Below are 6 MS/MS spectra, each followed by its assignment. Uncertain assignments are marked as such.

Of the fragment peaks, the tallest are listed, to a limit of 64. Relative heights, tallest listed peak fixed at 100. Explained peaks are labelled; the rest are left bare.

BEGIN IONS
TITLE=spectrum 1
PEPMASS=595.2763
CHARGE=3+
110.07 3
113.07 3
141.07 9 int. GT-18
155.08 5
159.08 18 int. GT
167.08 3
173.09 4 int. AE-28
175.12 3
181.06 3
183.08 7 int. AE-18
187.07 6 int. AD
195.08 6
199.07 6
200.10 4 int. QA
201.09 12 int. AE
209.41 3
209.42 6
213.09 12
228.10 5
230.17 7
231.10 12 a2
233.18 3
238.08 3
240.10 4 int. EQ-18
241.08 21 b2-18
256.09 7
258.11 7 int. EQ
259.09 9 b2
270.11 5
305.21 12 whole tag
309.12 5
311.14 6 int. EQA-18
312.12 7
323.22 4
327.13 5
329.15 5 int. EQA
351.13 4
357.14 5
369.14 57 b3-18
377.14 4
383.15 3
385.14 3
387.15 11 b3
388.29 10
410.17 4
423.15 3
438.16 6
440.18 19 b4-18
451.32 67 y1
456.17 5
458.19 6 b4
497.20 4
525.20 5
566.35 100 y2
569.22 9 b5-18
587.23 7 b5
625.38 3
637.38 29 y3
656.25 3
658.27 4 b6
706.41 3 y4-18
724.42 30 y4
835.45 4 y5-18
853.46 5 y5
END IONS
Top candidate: EEQAEADGTESADK[TMTpro] - 99%
Mass error: -0.5 ppm
Backbone bonds with an ion: 10 of 13
Species: Python bivittatus

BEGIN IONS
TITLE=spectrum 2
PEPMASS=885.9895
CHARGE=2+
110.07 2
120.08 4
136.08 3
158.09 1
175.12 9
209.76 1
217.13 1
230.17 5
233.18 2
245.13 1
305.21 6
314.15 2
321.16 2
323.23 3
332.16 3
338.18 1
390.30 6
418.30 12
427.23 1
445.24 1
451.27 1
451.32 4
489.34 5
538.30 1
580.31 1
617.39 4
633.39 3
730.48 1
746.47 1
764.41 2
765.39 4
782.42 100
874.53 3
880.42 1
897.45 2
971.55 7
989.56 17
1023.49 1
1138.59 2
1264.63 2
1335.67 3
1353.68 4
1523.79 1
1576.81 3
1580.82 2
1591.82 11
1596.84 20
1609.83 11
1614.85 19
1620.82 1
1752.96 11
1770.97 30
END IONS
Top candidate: unassigned

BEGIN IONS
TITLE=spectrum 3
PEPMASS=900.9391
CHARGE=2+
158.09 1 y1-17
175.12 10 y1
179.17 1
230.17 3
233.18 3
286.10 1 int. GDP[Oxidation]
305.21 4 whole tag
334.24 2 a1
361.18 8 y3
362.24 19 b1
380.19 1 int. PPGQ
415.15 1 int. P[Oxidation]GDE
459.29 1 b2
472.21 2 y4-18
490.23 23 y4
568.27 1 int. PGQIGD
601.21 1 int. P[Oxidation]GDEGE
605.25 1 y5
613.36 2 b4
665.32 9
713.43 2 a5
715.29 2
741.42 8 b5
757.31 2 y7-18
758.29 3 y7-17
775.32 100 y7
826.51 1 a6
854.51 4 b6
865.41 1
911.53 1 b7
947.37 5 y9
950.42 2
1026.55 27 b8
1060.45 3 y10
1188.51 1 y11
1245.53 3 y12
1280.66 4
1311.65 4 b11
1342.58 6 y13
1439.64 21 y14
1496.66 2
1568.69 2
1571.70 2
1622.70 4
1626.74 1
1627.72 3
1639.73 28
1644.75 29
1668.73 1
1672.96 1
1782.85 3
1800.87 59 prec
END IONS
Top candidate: [TMTpro]-GPPGQIGDP[Oxidation]GDEGER - 75%

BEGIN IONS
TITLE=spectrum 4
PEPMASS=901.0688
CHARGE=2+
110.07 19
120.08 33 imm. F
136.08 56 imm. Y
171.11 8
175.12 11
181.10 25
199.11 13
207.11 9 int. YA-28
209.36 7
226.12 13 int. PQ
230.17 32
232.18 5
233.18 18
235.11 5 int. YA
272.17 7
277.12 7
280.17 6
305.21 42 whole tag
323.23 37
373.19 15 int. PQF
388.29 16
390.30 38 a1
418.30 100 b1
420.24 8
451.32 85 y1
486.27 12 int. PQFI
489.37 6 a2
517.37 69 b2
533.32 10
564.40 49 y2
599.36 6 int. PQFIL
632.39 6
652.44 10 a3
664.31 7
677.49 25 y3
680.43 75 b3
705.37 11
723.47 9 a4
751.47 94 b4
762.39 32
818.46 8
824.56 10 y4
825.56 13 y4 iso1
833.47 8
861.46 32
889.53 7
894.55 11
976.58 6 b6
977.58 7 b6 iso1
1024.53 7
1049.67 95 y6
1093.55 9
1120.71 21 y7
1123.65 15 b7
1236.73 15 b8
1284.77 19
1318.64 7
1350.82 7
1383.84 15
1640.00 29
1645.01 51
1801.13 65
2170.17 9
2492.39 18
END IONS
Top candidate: [TMTpro]-IVYAPQFILK[TMTpro] as its M+1 isotope - 99%
Backbone bonds with an ion: 8 of 9
Species: Python bivittatus

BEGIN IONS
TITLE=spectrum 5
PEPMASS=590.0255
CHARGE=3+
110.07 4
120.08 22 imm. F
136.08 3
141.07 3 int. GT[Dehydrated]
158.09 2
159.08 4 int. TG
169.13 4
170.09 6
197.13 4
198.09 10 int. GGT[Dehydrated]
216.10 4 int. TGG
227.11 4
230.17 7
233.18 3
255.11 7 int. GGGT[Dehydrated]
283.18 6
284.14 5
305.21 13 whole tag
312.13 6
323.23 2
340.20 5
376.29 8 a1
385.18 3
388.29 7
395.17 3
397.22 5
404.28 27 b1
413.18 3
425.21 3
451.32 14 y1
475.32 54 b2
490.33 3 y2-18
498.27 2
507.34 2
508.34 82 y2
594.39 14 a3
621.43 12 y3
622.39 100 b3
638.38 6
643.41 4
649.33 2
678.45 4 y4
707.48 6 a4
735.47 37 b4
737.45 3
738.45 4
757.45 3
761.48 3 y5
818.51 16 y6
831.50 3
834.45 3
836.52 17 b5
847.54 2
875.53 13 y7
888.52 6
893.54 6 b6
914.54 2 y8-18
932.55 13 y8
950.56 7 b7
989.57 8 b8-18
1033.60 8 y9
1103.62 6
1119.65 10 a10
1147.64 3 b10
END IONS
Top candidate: [TMTpro]-VAFITGGGT[Dehydrated]GIGK[TMTpro] - 65% or [TMTpro]-VAFIT[Dehydrated]GGGTGIGK[TMTpro] - 20%
Too few site-determining ions to place the modification firmly.
Species: Python bivittatus

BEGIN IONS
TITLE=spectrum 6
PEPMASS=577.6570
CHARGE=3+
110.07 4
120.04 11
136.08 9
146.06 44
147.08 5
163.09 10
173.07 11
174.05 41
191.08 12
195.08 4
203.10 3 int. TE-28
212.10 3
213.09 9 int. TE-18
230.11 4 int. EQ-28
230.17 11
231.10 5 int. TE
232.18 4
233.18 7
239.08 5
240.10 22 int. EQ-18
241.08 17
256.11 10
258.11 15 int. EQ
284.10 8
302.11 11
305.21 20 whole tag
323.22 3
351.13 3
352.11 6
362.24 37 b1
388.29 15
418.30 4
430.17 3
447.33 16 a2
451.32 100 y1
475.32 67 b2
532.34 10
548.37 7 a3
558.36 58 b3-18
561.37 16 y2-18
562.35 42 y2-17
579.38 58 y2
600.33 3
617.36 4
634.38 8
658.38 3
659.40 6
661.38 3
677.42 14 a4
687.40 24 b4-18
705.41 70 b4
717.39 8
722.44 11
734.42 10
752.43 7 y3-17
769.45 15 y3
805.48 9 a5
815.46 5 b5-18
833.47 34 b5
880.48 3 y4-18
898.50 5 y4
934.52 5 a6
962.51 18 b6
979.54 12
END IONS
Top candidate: [TMTpro]-GLTEQEW[Trp->Kynurenin]QK[TMTpro] - 90%
Mass error: -0.2 ppm
Backbone bonds with an ion: 7 of 8
Species: Python bivittatus

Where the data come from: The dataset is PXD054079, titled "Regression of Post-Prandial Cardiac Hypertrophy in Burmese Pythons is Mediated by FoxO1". Sample from Python bivittatus. The protein sample was treated with trypsin for digestion. MS/MS acquired on Q Exactive HF-X. Peaks come from MaxQuant's processed lists, in which most multiply charged fragments are given as 1+.